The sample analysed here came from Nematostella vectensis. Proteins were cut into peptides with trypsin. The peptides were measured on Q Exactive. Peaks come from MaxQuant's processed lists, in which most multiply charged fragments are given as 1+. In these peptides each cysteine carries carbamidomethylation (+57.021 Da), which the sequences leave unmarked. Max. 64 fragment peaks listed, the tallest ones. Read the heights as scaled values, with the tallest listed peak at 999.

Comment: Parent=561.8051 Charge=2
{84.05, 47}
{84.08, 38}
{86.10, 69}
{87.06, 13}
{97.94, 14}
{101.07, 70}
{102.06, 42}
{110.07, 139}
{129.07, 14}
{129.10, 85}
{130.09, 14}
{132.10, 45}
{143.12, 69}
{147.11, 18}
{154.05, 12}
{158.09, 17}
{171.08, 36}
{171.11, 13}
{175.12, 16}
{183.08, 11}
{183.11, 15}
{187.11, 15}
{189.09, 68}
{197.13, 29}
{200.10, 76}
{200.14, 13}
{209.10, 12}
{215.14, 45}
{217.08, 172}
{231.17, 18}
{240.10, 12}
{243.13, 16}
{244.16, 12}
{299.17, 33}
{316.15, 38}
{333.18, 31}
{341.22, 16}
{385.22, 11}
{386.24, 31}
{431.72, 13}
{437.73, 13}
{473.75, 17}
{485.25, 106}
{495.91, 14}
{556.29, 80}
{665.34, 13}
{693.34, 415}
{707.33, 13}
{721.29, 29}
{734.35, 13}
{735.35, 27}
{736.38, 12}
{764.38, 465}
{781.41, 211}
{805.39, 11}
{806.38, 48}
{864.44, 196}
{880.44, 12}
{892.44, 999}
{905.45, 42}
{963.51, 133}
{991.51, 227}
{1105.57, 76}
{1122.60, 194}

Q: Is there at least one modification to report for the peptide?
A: No modification to report.

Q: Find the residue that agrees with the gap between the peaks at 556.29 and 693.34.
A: The interval measures 137.05 and matches histidine (H), residue mass 137.06.

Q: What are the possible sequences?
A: RVNDAHAQVL 99%

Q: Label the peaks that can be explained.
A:
  84.05 Q-NH3 immonium
  86.10 L/I immonium
  87.06 N immonium
  101.07 Q immonium
  110.07 H immonium
  132.10 y1+
  200.10 internal AQ
  209.10 internal AH
  231.17 y2+
  299.17 internal AQV
  341.22 y3-H2O+
  485.25 b4+
  556.29 b5+
  693.34 b6+
  736.38 a7+
  764.38 b7+
  864.44 a8+
  892.44 b8+
  963.51 a9+
  991.51 b9+
  1122.60 parent+

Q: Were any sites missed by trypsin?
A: Yes; the enzyme missed 1, after R1.

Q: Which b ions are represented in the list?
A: b4, b5, b6, b7, b8 and b9.

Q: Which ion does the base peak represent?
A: That's b8+ at m/z 892.44, in other words the first 8 residues (RVNDAHAQ), charge 1+.